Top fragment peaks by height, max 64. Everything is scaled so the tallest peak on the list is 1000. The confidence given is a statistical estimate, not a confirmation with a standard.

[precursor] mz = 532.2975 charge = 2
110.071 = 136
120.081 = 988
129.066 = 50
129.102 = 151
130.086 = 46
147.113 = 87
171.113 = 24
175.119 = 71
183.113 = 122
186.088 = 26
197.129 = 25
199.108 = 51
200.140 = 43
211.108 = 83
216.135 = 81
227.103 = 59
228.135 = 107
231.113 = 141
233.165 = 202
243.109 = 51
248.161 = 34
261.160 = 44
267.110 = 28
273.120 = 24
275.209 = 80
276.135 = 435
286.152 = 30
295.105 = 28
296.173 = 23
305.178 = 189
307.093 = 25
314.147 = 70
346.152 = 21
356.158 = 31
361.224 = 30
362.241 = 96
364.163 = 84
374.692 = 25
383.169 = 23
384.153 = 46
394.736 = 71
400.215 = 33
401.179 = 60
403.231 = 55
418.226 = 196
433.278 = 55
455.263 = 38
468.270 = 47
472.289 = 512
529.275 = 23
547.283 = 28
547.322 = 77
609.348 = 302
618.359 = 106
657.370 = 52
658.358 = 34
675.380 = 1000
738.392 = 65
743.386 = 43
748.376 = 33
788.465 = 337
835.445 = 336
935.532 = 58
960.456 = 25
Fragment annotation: 120.081 is Imm-F, 129.066 is b2, 129.102 is y1-H2O, 130.086 is y1-NH3, 147.113 is y1, 171.113 is internal LG, 186.088 is internal AN, 216.135 is internal SK, 233.165 is internal FL-CO, 243.109 is internal GAN, 261.160 is internal FL, 273.120 is internal NAS, 275.209 is y2, 276.135 is b3, 314.147 is internal GANA, 362.241 is y3, 394.736 is y8 2+, 433.278 is y4, 468.270 is y9 2+, 547.322 is y5, 618.359 is y6, 657.370 is y7-H2O, 658.358 is y7-NH3, 675.380 is y7, 788.465 is y8, 935.532 is y9
Ranked matches:
1. GAFLGANASKK (confident)
Mods: none | Monoisotopic mass: 1062.5822 Da | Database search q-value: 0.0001 | Source protein: Sigma-54 interaction domain protein (atoC, D5RBS7) | Location: 217-227 | Organism: Fusobacterium nucleatum | Stretches of unproven order: G1-A2

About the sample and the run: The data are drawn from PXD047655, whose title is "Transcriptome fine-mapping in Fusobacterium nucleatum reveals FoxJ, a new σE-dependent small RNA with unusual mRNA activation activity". Organism of origin: Fusobacterium nucleatum subsp. nucleatum ATCC 23726. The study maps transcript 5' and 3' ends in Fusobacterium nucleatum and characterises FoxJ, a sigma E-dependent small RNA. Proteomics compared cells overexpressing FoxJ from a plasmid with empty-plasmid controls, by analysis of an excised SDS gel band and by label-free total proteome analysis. The sample: strain: ATCC 23726; material: cells; genome: NZ_CP028109.1. The proteins underwent trypsin digestion. The peptide ions were fragmented by HCD; the mass spectrometer was Orbitrap Fusion.